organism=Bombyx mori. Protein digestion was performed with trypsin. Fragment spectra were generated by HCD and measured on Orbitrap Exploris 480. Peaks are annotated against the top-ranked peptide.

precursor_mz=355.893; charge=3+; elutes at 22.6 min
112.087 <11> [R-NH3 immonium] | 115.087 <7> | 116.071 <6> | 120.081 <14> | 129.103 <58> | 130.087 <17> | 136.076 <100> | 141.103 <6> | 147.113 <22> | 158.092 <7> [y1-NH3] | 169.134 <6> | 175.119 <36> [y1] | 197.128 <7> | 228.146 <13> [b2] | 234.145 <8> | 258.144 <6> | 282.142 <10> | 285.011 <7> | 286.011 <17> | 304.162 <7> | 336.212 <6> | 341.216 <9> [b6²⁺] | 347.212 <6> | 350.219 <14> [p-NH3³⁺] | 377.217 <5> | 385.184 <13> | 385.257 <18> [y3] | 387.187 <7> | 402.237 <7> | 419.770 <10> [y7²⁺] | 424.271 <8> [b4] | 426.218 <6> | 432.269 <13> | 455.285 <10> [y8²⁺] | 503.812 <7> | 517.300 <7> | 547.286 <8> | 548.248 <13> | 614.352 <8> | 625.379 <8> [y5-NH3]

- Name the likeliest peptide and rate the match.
  1) RAPVTRPIR [0.99]

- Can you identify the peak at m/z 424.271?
  m/z 424.271 is b4: the first 4 residues (RAPV), charge 1+.

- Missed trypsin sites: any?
  Yes, 1: after R1.

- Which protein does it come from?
  Microtubule-actin cross-linking factor 1 (A0A8R2R6I4), residues 877 to 885; it is shared, with other genes numbering 25.